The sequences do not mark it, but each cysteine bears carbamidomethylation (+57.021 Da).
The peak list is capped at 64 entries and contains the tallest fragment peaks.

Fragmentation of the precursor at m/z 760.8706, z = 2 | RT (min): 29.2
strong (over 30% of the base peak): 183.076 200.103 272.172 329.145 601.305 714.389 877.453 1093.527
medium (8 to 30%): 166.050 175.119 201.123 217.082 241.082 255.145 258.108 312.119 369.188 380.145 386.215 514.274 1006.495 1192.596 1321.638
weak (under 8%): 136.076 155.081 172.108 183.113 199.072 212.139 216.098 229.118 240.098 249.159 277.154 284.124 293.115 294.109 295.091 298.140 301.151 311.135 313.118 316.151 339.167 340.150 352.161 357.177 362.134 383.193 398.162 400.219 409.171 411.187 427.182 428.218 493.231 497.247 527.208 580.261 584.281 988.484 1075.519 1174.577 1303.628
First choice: AQEVSEYLSQNPR
P(correct): 99%
Modified residues: none; Molecular formula: C64H101N19O24; Calculated monoisotopic mass: 1519.7267 Da; Mass error: -0.0 ppm; Intensity explained: 92%; Bonds covered: 11 of 12; Stretches of unproven order: A1-Q2
Marked peaks: 136.076 Y immonium, 172.108 a2+, 175.119 y1+, 183.076 b2-NH3+, 183.113 LS-H2O internal, 199.072 SE-H2O internal, 200.103 b2+, 201.123 LS internal, 216.098 SQ internal, 217.082 SE internal, 229.118 EV internal, 240.098 QE-H2O internal, 249.159 YL-CO internal, 255.145 y2-NH3+, 258.108 QE internal, 272.172 y2+, 277.154 YL internal, 293.115 EY internal, 298.140 EVS-H2O internal, 301.151 a3+, 311.135 b3-H2O+, 312.119 b3-NH3+, 316.151 EVS internal, 329.145 b3+, 339.167 QEV-H2O internal, 357.177 QEV internal, 362.134 SEY-H2O internal, 369.188 y3-NH3+, 380.145 SEY internal, 386.215 y3+, 400.219 a4+, 411.187 b4-NH3+, 428.218 b4+, 493.231 SEYL internal, 497.247 y4-NH3+, 514.274 y4+, 584.281 y5-NH3+, 601.305 y5+, 714.389 y6+, 877.453 y7+, 988.484 y8-H2O+, 1006.495 y8+, 1075.519 y9-H2O+, 1093.527 y9+, 1174.577 y10-H2O+, 1192.596 y10+, 1303.628 y11-H2O+, 1321.638 y11+

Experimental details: Fragmented by HCD. No biological sample was used; the peptides were synthesised.